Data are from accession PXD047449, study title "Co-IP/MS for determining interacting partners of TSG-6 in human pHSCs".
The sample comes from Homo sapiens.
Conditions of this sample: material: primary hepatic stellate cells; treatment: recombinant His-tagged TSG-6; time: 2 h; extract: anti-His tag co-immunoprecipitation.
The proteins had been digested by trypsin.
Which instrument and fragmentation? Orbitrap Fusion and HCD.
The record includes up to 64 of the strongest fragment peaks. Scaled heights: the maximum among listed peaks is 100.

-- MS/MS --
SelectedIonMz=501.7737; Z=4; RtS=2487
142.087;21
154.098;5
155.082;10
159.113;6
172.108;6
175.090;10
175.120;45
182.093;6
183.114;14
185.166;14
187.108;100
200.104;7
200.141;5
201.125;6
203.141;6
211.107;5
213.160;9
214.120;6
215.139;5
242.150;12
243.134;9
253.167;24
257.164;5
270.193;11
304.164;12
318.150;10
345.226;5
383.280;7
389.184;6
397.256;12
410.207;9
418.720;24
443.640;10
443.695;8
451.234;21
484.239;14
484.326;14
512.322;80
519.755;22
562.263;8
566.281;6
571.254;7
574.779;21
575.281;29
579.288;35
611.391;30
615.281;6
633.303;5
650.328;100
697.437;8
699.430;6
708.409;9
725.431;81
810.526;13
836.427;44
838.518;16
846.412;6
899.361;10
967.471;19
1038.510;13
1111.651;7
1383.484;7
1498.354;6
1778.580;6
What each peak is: [(175.120, "y1"), (304.164, "y2"), (451.234, "y3"), (579.288, "y4"), (650.328, "y5"), (836.427, "y6"), (418.720, "y6^2"), (967.471, "y7"), (484.239, "y7^2"), (1038.510, "y8"), (519.755, "y8^2"), (270.193, "b2"), (383.280, "b3"), (512.322, "b4"), (611.391, "b5"), (725.431, "b6"), (838.518, "b7"), (562.263, "y4-17"), (633.303, "y5-17"), (410.207, "y6-17^2"), (574.779, "y9-18^2"), (575.281, "y9-17^2"), (253.167, "b2-17"), (708.409, "b6-17"), (484.326, "a4"), (697.437, "a6"), (810.526, "a7"), (172.108, "internal QA-28"), (200.104, "internal QA"), (214.120, "internal VN"), (215.139, "internal LE-28"), (242.150, "internal LQ"), (243.134, "internal LE"), (318.150, "internal MK[Carboxymethyl]"), (389.184, "internal AMK[Carboxymethyl]")]
Leading candidate: LRLEVNLQAMK[Carboxymethyl]AQFER - 0.75
Precursor neutral mass: 2003.066 Da